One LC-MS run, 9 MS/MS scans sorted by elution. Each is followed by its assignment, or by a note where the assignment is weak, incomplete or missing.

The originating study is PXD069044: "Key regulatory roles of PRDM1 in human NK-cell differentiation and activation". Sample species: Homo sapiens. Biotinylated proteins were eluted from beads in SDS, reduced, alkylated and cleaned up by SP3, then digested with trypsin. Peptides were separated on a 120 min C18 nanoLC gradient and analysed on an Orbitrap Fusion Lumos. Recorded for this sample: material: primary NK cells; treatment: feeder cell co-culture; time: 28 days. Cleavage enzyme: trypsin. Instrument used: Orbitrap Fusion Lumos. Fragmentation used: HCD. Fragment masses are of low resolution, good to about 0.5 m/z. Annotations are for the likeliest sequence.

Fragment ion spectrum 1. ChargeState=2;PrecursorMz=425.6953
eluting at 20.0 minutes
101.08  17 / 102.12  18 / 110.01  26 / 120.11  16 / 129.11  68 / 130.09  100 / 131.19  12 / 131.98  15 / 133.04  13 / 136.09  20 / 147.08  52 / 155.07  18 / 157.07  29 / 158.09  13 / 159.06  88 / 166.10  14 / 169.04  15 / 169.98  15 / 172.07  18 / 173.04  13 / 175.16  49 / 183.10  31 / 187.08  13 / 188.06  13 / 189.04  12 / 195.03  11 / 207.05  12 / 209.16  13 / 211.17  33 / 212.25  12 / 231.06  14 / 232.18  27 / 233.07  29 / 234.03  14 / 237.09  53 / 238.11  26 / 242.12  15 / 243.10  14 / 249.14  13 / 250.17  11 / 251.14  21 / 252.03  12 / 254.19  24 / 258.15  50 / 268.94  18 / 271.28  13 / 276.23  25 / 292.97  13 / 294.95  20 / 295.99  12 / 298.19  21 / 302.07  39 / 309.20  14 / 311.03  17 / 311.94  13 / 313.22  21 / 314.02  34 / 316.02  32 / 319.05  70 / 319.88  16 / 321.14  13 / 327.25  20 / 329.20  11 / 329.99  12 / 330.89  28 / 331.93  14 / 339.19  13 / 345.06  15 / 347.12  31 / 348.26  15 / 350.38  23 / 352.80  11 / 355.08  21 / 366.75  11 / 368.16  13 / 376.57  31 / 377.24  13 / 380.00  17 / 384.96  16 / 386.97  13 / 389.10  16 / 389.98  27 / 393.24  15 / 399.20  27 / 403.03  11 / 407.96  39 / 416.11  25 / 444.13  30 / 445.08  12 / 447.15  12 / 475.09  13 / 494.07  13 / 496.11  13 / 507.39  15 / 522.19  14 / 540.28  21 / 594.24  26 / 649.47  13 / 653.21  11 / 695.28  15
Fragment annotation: no ion series assigned
Peptide call: not identified

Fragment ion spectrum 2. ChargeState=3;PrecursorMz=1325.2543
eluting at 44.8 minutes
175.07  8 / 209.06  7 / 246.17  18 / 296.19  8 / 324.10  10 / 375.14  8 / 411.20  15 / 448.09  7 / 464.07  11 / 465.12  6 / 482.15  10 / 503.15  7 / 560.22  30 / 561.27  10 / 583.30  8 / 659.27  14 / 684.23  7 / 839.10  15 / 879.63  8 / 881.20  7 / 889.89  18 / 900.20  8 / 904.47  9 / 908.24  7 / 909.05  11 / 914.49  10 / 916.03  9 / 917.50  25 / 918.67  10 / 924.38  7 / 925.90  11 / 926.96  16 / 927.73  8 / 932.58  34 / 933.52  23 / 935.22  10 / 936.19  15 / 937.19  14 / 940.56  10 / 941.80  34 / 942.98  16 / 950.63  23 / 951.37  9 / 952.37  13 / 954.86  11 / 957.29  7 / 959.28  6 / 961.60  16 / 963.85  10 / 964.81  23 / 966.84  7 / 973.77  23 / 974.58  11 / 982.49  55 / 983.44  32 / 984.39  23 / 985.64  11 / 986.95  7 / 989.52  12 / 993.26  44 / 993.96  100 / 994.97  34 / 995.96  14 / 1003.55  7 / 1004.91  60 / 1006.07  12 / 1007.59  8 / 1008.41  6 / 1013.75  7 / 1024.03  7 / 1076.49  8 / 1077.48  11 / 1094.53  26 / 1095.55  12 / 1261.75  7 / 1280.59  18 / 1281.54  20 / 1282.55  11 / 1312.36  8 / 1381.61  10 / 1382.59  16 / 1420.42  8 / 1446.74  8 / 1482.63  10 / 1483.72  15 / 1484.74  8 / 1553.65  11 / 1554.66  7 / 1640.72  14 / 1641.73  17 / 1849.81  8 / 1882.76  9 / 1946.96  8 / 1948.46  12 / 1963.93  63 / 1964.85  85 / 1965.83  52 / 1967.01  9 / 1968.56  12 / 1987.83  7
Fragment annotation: no ion series assigned
Peptide call: no reliable match

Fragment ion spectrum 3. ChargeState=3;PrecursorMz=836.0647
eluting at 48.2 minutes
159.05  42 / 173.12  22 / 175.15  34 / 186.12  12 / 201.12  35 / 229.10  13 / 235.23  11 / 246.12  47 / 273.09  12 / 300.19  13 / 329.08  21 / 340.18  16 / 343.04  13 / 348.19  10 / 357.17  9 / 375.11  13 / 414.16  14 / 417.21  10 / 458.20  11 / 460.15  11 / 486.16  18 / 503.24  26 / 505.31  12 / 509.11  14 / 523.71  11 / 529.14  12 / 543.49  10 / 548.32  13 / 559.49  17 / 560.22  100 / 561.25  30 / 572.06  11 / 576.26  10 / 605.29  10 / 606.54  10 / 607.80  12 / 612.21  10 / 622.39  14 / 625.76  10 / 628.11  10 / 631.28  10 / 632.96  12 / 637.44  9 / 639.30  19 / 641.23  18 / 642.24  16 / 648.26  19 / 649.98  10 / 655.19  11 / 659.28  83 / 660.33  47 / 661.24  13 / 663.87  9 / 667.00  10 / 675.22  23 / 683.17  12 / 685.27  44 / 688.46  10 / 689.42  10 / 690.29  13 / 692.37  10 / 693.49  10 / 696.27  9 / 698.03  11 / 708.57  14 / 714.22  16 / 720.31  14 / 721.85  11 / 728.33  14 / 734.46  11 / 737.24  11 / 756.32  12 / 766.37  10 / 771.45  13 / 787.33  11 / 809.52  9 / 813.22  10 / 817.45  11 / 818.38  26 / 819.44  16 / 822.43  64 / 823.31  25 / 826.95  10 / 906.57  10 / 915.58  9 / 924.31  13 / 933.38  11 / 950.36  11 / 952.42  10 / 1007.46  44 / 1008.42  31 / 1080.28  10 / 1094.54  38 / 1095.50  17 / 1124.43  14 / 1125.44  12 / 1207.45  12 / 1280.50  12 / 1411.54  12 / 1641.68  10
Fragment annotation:
175.15 → y1
606.54 → y5
737.24 → y6
1411.54 → y12
1124.43 → y20++
201.12 → b2
809.52 → b8
906.57 → b9
1007.46 → b10
1094.54 → b11
1280.50 → b12
813.22 → b15++
950.36 → b18++
720.31 → y6-NH3
173.12 → a2
159.05 → immonium W
1008.42 → b10 M+1
1095.50 → b11 M+1
Peptide call: EAGPNPSRPTSWKSEGSMSTDKR with an M+1 precursor
Confidence: 75%
Other candidates: IHM[Oxidation]RKHTGERPYSC[Carbamidomethyl]PHC[Carbamidomethyl]PAR (5%)
More than one peptide fits the precursor and some of the fragments.

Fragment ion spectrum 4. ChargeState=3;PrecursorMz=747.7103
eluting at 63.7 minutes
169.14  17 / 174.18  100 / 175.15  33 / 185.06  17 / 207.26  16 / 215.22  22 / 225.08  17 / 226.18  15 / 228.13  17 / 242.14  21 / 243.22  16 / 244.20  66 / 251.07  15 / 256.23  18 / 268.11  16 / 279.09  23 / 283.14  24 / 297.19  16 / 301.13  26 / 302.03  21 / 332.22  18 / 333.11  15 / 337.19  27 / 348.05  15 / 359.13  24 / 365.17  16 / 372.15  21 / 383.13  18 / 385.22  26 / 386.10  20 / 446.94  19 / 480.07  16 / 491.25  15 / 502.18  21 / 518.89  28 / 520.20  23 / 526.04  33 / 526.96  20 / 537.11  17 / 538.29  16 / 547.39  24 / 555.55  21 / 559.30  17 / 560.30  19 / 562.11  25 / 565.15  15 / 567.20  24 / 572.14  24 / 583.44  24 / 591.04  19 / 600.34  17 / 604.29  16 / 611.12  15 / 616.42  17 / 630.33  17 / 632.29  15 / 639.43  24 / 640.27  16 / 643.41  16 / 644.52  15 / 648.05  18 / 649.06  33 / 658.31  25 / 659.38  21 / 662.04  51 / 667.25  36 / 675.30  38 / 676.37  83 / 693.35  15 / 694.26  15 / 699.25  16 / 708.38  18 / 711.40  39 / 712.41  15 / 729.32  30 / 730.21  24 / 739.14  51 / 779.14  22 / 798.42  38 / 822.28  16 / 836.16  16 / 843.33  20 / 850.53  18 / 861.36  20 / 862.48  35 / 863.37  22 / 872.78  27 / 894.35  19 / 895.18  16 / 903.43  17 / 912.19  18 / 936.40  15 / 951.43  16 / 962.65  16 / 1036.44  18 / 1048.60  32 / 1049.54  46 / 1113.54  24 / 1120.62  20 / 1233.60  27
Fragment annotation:
502.18 → y4
662.04 → y5
836.16 → y7
1048.60 → y9
739.14 → y14++
372.15 → b3
526.04 → b5
1036.44 → b10
518.89 → b10++
225.08 → b2-H2O
215.22 → b4++ or a2
Peptide call: KNEGPHTSANVGVLSSC[Carbamidomethyl]LDVR with an M+1 precursor
Confidence: 95%
Other candidates: none close
Formula: C92H154N30O33S; Calculated monoisotopic mass: 2239.1015 Da; Explained intensity: 13%; Species: Homo sapiens; Order not shown by the fragments: K1-E3, G4-P5, H6-T7, S8-N10, V11-G12, V13-L14, L18-R21

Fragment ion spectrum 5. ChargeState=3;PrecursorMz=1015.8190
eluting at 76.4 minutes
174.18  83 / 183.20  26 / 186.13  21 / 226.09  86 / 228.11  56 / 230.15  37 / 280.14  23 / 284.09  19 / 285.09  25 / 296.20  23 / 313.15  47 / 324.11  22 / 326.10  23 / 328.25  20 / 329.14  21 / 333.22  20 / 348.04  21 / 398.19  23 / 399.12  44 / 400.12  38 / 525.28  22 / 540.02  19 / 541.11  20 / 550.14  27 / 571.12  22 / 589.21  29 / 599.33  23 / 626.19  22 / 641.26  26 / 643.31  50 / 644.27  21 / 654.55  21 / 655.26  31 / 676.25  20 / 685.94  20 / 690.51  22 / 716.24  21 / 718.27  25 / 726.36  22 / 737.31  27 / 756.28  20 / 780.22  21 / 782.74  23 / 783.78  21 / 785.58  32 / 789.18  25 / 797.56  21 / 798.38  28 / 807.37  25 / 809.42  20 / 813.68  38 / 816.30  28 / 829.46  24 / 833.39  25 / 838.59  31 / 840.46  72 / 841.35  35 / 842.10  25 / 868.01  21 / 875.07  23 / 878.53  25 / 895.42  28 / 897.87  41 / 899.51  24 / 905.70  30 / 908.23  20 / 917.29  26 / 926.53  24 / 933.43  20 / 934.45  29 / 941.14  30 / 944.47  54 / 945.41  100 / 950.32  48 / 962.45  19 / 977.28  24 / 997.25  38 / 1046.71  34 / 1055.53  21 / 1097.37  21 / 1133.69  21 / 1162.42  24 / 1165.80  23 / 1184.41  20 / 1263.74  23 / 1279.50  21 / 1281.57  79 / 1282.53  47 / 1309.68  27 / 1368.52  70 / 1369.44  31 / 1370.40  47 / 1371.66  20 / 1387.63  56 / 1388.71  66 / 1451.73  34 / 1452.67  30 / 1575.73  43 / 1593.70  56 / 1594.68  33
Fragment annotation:
950.32 → y10
1097.37 → y11
1184.41 → y12
1281.57 → y13
641.26 → y13++
1368.52 → y14
1593.70 → y16
797.56 → y16++
226.09 → b2
313.15 → b3
525.28 → b5
840.46 → b8
1309.68 → b12
655.26 → b12++
1451.73 → b14
726.36 → b14++
285.09 → a3
841.35 → b8 M+1
1282.53 → y13 M+1
1369.44 → y14 M+1
1452.67 → b14 M+1
1594.68 → y16 M+1
Peptide call: KPSLVSDLPWEGAAPQSPSFSGSEDSGSPK with an M+1 precursor
Confidence: 85%
Other candidates: none close
Formula: C133H202N34O48; Calculated monoisotopic mass: 3043.4411 Da; Explained intensity: 28%; Species: Homo sapiens; Order not shown by the fragments: K1-P2, L4-V5, S6-L8, P9-G12, P15-Q16, S21-K30

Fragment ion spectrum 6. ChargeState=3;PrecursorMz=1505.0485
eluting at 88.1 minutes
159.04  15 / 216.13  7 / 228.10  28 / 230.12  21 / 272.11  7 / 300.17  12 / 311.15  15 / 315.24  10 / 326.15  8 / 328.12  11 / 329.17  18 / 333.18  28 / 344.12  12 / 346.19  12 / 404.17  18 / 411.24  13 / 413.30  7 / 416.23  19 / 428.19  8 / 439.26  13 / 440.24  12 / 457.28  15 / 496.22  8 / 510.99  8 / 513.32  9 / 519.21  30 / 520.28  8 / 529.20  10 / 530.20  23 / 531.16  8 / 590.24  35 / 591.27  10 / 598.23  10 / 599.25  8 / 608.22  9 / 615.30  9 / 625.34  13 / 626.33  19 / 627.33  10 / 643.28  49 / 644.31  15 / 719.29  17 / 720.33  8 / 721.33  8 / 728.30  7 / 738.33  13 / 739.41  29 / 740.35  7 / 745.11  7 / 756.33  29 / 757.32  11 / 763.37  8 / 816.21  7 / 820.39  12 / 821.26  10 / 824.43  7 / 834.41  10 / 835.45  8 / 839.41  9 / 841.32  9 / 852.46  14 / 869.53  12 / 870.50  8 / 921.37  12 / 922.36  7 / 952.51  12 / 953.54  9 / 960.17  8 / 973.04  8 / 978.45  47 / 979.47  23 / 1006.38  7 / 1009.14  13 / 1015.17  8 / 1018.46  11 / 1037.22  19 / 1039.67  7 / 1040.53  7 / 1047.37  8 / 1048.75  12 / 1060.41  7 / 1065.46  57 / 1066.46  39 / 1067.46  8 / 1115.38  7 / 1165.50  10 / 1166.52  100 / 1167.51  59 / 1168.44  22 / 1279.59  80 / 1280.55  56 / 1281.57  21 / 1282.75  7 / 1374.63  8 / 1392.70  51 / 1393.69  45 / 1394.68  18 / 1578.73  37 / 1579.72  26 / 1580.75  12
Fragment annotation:
416.23 → y3
529.20 → y4
1018.46 → b8
1374.63 → b11
738.33 → b12++
978.45 → b24+++
626.33 → y5-H2O
159.04 → immonium W
627.33 → y5-H2O M+1
Peptide call: SDEIHWLHPQMTVGEVQDKYEC[Carbamidomethyl]LHVEAEWRYDLQIR with an M+3 precursor
Confidence: 45%
Other candidates: SDEIHWLHPQMTVGEVQ[Deamidated]DKYEC[Carbamidomethyl]LHVEAEWRYDLQIR with an M+2 precursor (15%); SDEIHWLHPQMTVGEVQDKYEC[Carbamidomethyl]LHVEAEWRYDLQ[Deamidated]IR with an M+2 precursor (5%)
A deamidated peptide is hard to tell from a heavier isotope of the unmodified one.

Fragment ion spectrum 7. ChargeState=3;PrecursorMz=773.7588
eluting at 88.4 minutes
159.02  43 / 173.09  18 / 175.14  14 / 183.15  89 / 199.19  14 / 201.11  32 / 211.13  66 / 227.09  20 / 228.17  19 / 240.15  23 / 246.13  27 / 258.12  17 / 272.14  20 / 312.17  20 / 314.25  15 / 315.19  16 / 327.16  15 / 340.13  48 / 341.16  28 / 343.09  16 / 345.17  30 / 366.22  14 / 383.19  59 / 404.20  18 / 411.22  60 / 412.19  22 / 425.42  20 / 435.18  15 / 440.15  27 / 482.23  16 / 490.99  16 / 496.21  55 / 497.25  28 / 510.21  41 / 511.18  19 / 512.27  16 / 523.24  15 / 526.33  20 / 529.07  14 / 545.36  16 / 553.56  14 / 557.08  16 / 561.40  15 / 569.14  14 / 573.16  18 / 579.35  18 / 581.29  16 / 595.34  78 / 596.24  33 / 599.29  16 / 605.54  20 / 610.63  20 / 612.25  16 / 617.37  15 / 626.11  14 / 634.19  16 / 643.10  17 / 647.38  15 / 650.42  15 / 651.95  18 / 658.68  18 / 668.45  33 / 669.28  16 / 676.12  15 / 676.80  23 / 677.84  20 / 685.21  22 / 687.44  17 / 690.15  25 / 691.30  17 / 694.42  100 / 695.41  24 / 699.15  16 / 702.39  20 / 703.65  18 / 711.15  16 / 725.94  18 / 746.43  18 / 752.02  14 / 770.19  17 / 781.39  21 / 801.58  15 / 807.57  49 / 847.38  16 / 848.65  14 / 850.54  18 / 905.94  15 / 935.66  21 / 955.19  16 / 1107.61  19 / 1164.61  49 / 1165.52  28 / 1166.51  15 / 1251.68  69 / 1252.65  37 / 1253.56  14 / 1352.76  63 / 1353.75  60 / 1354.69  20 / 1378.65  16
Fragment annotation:
175.14 → y1
246.13 → y2
383.19 → y3
496.21 → y4
595.34 → y5
694.42 → y6
807.57 → y7
404.20 → y7++
935.66 → y8
1107.61 → y10
1164.61 → y11
1251.68 → y12
1352.76 → y13
676.80 → y13++
770.19 → y15++
905.94 → y18++
955.19 → y19++
211.13 → b2
340.13 → b3
411.22 → b4
510.21 → b5
781.39 → b8
183.15 → a2
312.17 → a3
412.19 → b4 M+1
596.24 → y5 M+1
695.41 → y6 M+1
1165.52 → y11 M+1
1252.65 → y12 M+1
1353.75 → y13 M+1
Peptide call: PLEAVTGLSVTSGGDQLVVLHAR
Confidence: 99%
Other candidates: none close
Formula: C101H171N29O33; Calculated monoisotopic mass: 2318.2594 Da; Explained intensity: 49%; Species: Homo sapiens; Cleavage: one end was not made by the enzyme; Order not shown by the fragments: P1-L2, T6-L8, S9-V10, G14-D15

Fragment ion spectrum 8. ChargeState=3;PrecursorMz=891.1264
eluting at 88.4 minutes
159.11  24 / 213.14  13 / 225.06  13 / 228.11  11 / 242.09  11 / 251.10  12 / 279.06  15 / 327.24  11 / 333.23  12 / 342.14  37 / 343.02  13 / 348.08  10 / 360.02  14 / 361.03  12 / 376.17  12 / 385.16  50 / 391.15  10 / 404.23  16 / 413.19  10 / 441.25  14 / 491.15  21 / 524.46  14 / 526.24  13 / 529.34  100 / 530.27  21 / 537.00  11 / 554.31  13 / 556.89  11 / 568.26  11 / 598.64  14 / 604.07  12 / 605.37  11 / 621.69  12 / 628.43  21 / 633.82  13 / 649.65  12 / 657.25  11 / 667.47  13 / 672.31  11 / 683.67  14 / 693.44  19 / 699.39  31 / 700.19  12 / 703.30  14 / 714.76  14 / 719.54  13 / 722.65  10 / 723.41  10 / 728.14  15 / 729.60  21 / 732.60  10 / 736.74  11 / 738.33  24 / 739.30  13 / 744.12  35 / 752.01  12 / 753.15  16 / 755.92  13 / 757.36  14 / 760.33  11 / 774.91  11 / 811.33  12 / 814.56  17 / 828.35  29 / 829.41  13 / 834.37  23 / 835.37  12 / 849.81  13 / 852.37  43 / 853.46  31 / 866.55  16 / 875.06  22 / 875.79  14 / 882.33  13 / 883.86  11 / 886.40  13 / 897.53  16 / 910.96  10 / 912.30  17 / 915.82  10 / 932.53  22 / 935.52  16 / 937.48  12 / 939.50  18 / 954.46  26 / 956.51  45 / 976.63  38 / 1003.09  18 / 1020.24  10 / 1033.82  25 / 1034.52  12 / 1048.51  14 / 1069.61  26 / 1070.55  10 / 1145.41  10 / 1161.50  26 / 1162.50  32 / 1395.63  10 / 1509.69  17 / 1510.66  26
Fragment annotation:
529.34 → y5
628.43 → y6
699.39 → y7
828.35 → y8
956.51 → y9
1069.61 → y10
649.65 → y12++
1509.69 → y14
738.33 → b7
852.37 → b8
1048.51 → b10
1161.50 → b11
752.01 → b14++
939.50 → y9-NH3
834.37 → b8-H2O
530.27 → y5 M+1
700.19 → y7 M+1
739.30 → b7 M+1
829.41 → y8 M+1
1070.55 → y10 M+1
Peptide call: ETDAHLANPVLPDEVLQEAVPGSIR with an M+1 precursor
Confidence: 50%
Other candidates: ETDAHLANPVLPDEVLQ[Deamidated]EAVPGSIR (10%)
A deamidated peptide is hard to tell from a heavier isotope of the unmodified one.

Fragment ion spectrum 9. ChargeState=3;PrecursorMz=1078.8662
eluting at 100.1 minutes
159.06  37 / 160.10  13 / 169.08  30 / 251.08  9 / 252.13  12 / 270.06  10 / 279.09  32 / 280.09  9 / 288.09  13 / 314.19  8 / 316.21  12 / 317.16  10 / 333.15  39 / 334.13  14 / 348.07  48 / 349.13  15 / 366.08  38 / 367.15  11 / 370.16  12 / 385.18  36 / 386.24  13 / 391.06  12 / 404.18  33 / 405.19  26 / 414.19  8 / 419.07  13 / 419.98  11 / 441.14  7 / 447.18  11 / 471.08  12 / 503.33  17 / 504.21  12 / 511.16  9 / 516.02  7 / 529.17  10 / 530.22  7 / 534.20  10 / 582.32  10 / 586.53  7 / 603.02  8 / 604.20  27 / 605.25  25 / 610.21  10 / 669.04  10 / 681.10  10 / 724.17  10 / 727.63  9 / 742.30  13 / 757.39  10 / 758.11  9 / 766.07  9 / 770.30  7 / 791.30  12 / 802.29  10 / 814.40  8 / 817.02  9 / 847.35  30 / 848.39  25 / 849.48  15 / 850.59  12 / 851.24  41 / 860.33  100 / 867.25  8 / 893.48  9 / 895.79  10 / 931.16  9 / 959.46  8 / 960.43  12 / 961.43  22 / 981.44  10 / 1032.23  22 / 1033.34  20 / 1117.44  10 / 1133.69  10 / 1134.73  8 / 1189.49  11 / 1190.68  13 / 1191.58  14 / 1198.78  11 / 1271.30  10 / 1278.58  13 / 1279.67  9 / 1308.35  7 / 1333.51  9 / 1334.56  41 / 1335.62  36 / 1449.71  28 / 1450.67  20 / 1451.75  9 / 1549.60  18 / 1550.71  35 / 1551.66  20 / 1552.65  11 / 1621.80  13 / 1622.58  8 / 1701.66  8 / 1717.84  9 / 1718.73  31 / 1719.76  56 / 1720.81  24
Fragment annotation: no ion series assigned
Peptide call: unidentified